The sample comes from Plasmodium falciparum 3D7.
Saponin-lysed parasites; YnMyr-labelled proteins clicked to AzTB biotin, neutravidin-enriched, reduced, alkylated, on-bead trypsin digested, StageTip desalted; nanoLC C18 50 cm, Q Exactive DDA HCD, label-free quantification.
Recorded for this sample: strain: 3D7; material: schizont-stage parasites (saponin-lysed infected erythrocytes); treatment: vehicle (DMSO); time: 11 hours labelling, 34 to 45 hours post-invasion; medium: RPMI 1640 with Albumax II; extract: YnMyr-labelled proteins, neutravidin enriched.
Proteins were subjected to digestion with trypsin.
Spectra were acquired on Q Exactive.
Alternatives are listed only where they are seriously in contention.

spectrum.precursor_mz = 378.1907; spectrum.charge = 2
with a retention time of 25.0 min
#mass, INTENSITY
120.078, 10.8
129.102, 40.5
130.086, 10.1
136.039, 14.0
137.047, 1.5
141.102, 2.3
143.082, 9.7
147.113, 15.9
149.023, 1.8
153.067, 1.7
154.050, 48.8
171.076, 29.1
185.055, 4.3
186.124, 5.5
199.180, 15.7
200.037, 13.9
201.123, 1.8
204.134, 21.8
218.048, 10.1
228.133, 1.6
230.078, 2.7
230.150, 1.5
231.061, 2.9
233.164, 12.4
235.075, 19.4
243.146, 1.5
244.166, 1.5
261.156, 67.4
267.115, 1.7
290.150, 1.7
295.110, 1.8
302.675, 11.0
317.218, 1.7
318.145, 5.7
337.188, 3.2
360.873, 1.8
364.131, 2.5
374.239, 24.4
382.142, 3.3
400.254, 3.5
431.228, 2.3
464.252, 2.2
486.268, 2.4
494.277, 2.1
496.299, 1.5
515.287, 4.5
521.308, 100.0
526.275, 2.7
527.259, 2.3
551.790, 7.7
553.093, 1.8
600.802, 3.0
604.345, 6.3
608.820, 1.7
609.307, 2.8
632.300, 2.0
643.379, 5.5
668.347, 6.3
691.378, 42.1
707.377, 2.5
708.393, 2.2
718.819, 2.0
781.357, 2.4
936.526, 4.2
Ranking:
#1 SM(+15.99)FLGGK, probability 0.99
Modified residues: oxidation on M2
Elemental formula: C33H54N8O10S
Mass error: -2.0 ppm
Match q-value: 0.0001
Organism: Plasmodium falciparum
Precursor neutral mass: 754.367 Da
Stretches of unproven order: none
Marked peaks:
ion	m/z
y1	147.113
y2	204.134
y3	261.156
y4	374.239
y5	521.308
y6	668.347
b2	235.075
b3	382.142
y1-H2O	129.102
y1-NH3	130.086
y2-H2O	186.124
y3-H2O	243.146
y6-CH4SO	604.345
b2-CH4SO	171.076
b3-CH4SO	318.145
b3-H2O	364.131
b4-CH4SO	431.228
internal-LGG	228.133
internal-M(+15.99)F-CO	267.115
internal-M(+15.99)F	295.110
imm. F	120.078